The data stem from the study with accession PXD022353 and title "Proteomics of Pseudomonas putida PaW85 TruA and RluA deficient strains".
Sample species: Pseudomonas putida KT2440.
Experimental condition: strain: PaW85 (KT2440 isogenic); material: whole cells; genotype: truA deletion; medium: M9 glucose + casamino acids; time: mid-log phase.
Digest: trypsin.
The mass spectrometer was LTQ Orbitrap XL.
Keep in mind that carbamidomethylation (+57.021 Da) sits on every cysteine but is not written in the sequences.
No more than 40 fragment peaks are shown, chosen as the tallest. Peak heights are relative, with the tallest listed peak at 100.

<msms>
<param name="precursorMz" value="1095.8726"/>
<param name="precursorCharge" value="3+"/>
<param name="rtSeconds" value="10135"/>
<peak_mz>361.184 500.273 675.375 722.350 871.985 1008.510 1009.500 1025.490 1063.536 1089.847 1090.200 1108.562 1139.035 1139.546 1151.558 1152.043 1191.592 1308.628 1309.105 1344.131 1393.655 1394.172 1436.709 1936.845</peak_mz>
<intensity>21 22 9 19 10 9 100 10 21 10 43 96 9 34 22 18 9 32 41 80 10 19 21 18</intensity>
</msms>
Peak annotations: y3 +EGR = 361.184, y6 +FVN[+0.9840] = 722.350, y9 +STV = 1009.500, y10 +V = 1108.562, y12^2 +LK = 675.375, y21^2 = 1151.558, y24^2 +NAE = 1308.628, y25^2 +A = 1344.131, y26^2 +V = 1393.655, b5 = 500.273, b19 = 1936.845, b20^2 +L = 1025.490, b22^2 +KV = 1139.035, p-H2O^3 = 1089.847, p-NH3^3 = 1090.200
Best hit: VLESAVANAEHNEGADVDDLKVSTVFVN[+0.9840]EGR
Conf.: 0.90
Mods: deamidation on N28 | Monoisotopic mass: 3284.5797 Da | Cleavages seen: 10 of 30 | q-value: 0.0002 | Source protein: Large ribosomal subunit protein uL22 (rplV, Q88QN0) | Species: Pseudomonas putida